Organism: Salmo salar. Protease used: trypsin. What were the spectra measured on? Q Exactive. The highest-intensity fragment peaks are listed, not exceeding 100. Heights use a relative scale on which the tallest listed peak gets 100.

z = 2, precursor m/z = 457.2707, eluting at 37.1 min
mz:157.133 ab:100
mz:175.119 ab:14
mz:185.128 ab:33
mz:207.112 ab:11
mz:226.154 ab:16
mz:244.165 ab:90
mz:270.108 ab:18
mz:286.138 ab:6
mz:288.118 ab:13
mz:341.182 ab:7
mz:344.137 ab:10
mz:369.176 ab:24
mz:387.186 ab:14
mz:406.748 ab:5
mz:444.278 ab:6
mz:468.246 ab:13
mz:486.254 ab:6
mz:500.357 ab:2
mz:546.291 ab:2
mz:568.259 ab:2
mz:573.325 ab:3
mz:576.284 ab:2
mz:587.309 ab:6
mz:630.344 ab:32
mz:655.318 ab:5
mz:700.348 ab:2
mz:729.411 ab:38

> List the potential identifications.
AIVGETVPK
Certainty: very strong
Other contenders: nothing close

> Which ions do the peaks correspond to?
157.133 = a(2)+; 185.128 = b(2)+; 226.154 = y(2)-H2O+; 244.165 = y(2)+; 270.108 = internal GET-H2O; 286.138 = internal VGE; 288.118 = internal GET; 387.186 = internal VGET; 444.278 = y(4)+; 573.325 = y(5)+; 630.344 = y(6)+; 729.411 = y(7)+

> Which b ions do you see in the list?
b2.

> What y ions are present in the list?
y2, y4, y5, y6 and y7.

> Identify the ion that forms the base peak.
m/z 157.133 is identified as a(2)+, representing the first 2 residues (AI), charge 1+, minus CO.

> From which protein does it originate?
Alpha-2-macroglobulin (LOC106612537, A0ABM3FAY5), residues 496 to 504; it is shared, with other genes numbering 7.